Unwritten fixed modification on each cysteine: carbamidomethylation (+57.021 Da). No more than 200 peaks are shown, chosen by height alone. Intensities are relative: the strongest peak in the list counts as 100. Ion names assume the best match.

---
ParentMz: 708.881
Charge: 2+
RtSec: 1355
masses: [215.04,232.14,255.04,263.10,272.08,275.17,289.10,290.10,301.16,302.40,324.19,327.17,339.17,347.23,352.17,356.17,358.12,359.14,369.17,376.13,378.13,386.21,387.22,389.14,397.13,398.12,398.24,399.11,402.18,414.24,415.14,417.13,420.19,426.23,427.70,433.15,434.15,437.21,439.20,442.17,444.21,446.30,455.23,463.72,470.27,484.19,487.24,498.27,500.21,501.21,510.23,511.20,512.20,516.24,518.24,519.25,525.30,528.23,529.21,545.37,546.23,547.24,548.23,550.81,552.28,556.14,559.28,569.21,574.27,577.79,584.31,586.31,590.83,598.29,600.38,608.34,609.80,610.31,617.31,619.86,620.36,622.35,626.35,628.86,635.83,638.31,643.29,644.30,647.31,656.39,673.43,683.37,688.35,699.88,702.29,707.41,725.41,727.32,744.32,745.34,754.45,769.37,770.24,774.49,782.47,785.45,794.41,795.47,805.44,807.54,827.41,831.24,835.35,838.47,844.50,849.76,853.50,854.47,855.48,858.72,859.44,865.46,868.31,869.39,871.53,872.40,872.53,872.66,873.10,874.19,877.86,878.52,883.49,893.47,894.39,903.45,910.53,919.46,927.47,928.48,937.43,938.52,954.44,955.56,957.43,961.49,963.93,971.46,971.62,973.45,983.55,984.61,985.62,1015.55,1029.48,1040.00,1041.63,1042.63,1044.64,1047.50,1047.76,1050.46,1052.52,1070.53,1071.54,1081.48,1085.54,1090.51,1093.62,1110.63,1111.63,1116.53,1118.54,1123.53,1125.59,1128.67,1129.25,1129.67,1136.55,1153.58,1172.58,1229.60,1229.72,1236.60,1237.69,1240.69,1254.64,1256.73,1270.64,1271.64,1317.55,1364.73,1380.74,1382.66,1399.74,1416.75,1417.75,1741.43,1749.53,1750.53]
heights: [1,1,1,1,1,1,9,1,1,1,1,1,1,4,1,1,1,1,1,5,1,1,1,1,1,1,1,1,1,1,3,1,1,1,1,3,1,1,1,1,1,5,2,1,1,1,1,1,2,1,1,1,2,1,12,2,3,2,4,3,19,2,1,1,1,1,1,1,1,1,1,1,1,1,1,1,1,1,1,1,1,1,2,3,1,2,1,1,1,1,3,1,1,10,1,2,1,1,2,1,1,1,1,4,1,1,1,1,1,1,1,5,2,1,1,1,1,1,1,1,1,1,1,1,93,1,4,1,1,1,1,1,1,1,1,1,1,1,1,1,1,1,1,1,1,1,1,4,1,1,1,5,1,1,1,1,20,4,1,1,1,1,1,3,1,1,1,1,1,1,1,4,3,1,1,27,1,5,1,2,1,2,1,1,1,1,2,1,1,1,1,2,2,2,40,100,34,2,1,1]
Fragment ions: y3 = 347.23 | y4 = 446.30 | y5 = 545.37 | y6 = 673.43 | y8 = 871.53 | y9 = 984.61 | y10 = 1041.63 | y11 = 1128.67 | y12 = 1256.73 | y12++ = 628.86 | b2 = 289.10 | b3 = 376.13 | b4 = 433.15 | b5 = 546.23 | b6 = 643.29 | b8 = 872.40 | b9 = 971.46 | b10 = 1070.53 | b12 = 1270.64 | y12-H2O++ = 619.86 | b3-H2O = 358.12 | b4-H2O = 415.14 | b5-H2O = 528.23 | b5-NH3 = 529.21 | b7-NH3 = 727.32 | b9-NH3 = 954.44 | b10-H2O = 1052.52 | b11-H2O = 1153.58 | a5 = 518.24 | prec-H2O++ = 699.88 | prec = 1416.75 | int(PTQV) = 426.23 | int(PTQVV) = 525.30 | int(PTQVVT) = 626.35 | b4 isotope = 434.15 | b5 isotope = 547.24 | b5 2nd isotope = 548.23 | y8 isotope = 872.53 | y9 isotope = 985.62 | y10 isotope = 1042.63 | b10 isotope = 1071.54 | y11 isotope = 1129.67 | b12 isotope = 1271.64 | prec isotope = 1417.75
Sequence: CQSGLPTQVVTVK (0.99)
Chemical formula: C60H105N17O20S | Share of listed intensity explained: 71% | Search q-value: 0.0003 | Order taken from the database: T11-V12

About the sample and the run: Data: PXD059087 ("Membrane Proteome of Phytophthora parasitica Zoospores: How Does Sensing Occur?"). The sample is from Phytophthora nicotianae. Conditions of this sample: material: zoospore cell body membrane fraction; time: zoospore stage; medium: V8 liquid medium, then 2% water agar for 7 days, zoospores released in water; extract: membrane-enriched (Mem-PER), SDS-PAGE gel band in-gel tryptic digest. Digested with trypsin. Mass spectrometer: timsTOF Pro.